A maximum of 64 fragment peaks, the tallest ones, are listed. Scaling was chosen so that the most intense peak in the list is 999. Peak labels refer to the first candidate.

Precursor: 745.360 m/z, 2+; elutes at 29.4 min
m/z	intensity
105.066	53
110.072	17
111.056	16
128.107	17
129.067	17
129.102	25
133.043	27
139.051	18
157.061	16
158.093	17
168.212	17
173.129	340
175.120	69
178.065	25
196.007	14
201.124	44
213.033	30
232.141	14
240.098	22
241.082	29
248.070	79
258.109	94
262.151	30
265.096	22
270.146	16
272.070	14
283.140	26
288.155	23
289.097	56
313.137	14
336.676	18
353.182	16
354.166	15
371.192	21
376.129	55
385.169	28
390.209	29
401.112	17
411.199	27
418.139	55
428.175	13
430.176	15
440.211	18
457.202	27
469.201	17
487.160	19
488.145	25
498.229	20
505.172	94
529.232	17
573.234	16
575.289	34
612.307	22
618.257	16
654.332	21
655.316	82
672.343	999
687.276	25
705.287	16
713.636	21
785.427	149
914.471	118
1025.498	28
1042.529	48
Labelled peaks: 175.120 = y1 +R, 262.151 = y2 +S, 390.209 = y3 +Q, 575.289 = y5 +GQ, 672.343 = y6 +P, 336.676 = y6²⁺, 785.427 = y7 +I, 914.471 = y8 +E, 1042.529 = y9 +Q, 201.124 = b2 +SI, 288.155 = b3 +S, 705.287 = b6 +C(+57.02)QE, 158.093 = y1-NH3, 654.332 = y6-H2O, 655.316 = y6-NH3, 1025.498 = y9-NH3, 270.146 = b3-H2O, 430.176 = b4-H2O, 687.276 = b6-H2O, 173.129 = a2, 240.098 = internal QE-H2O, 248.070 = internal SC(+57.02), 258.109 = internal QE, 283.140 = internal PGQ, 289.097 = internal C(+57.02)Q, 353.182 = internal QEI-H2O, 371.192 = internal QEI, 376.129 = internal SC(+57.02)Q, 411.199 = internal PGQQ, 418.139 = internal C(+57.02)QE, 498.229 = internal PGQQS, 505.172 = internal SC(+57.02)QE, 133.043 = imm. C(cam)
Suggested sequence: SISC(+57.02)QEIPGQQSR, near certain, 99%
Modified residues: carbamidomethylation on C4 | Elemental formula: C59H100N20O23S | Calculated monoisotopic mass: 1488.6991 Da | Matched intensity: 81% | Bond coverage: 10 of 12 | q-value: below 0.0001 | Protein match: Properdin (CFP, P27918) | Organism: Homo sapiens | Observed mass: 1488.705 Da | Order taken from the database: S1-I2, G9-Q10

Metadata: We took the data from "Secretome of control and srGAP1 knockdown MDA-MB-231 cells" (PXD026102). Species sampled: Homo sapiens. Sample details: strain: MDA-MB-231; material: conditioned medium (secretome); health: breast cancer; time: 48 h conditioning. Proteins were proteolysed with trypsin. The instrument in this experiment was Q Exactive HF.